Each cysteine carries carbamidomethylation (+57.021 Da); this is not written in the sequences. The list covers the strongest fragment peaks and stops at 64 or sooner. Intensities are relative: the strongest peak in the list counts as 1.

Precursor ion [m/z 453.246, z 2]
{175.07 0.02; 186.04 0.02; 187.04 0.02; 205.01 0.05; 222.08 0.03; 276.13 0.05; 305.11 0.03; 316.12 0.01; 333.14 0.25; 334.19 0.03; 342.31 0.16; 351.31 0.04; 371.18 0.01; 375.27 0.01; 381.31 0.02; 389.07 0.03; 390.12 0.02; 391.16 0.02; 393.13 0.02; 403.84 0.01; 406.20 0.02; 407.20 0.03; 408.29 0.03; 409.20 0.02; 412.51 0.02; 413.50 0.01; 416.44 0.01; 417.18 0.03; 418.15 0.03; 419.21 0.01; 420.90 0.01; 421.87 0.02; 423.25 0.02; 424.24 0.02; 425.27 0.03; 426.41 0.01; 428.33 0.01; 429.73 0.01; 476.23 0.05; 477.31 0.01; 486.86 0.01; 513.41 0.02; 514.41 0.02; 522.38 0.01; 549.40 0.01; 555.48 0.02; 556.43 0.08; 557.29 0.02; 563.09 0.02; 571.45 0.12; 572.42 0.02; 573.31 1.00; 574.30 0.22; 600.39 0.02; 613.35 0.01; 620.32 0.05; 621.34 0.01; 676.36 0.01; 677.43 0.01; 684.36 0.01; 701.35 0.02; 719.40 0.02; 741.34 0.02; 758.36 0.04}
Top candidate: FGQPSLTR
Estimated confidence: almost certain, 99%
Calculated monoisotopic mass: 904.4767 Da
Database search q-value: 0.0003
Species: Trypanosoma cruzi
Residues the ladder does not order: none
Identified fragments:
175.07 → y1
205.01 → b2
276.13 → y2
305.11 → a3
333.14 → b3
342.31 → y6-H2O 2+
389.07 → y3
476.23 → y4
477.31 → y4 M+1
573.31 → y5
574.30 → y5 M+1
701.35 → y6
758.36 → y7

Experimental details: The sample originates from Trypanosoma cruzi Dm28c. The sample: strain: Dm28c; genotype: wild type. Digestion of the proteins employed trypsin. Acquisition was done on LTQ Orbitrap XL ETD. The fragment scans are low resolution (about ±0.5 m/z).